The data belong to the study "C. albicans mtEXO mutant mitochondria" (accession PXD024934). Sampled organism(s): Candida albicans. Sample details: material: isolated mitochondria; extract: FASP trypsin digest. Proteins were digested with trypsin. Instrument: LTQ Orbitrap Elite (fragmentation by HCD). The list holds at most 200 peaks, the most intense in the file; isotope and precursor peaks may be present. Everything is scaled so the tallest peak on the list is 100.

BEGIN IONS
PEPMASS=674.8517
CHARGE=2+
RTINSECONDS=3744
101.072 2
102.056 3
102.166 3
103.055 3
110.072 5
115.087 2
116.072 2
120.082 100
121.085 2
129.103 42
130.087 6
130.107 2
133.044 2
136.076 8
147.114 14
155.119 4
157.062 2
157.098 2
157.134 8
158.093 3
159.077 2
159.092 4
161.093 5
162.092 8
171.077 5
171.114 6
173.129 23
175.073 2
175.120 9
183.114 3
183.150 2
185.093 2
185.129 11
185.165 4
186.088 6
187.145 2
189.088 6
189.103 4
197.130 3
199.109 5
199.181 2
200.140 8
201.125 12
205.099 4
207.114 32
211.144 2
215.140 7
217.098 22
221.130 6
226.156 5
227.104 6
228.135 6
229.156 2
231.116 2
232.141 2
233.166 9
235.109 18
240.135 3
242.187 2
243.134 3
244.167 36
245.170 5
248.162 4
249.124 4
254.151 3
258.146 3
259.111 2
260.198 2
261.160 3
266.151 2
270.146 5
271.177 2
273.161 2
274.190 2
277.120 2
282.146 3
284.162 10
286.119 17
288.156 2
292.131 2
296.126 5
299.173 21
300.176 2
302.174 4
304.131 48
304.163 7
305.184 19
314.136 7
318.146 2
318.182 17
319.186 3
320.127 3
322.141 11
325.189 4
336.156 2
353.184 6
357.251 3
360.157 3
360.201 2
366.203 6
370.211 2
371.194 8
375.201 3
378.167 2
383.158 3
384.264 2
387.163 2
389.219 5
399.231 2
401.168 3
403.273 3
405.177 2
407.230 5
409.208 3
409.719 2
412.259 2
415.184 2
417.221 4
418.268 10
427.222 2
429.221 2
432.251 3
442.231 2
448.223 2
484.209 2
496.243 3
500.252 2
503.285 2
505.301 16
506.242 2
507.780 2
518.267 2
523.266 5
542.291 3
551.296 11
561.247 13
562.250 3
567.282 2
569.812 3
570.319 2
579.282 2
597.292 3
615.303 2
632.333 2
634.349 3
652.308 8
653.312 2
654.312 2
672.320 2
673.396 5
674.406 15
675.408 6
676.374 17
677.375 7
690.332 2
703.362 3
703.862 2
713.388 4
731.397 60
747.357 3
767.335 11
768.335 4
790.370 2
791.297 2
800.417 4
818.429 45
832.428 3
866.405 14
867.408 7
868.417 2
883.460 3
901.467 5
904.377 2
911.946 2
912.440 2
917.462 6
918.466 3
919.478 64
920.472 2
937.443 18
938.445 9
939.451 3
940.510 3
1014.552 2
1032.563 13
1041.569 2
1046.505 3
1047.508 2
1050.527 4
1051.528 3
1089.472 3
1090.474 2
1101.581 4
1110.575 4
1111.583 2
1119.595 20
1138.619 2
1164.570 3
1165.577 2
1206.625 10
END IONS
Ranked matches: {"LANLAVDEYGQR": "90%"}
Precursor error: +7.8 ppm | Intensity explained: 13% | From protein: Ribonuclease H (CAALFM_C602880WA, A0A1D8PQ03) | Location: 212-223 | Taxon: Candida albicans | Stretches of unproven order: L1-A2, G10-Q11
Peak annotations: y(1) 175.120, y(3) 360.201, y(4) 523.266, y(5) 652.308, y(6) 767.335, y(7) 866.405, y(8) 937.443, y(9) 1050.527, y(10) 1164.570, b(2) 185.129, b(3) 299.173, b(4) 412.259, y(1)-17 158.093, y(4)-17 506.242, b(3)-17 282.146, a(2) 157.134, a(3) 271.177, a(4) 384.264, Q immonium 101.072, E immonium 102.056, Y immonium 136.076, b(3) iso1 300.176, y(5) iso1 653.312, y(6) iso1 768.335, y(7) iso1 867.408, y(7) iso2 868.417, y(8) iso1 938.445, y(8) iso2 939.451, y(9) iso1 1051.528, y(10) iso1 1165.577
Apparently also in the isolation window: TSLEGLDEAGVEK/2 at m/z 674.34, with y(1) 147.114, b(2) 189.088, b(3) 302.174, y(4) 432.251, y(5) 503.285, y(6) 632.333, y(7) 747.357, y(9) 917.462, y(10) 1046.505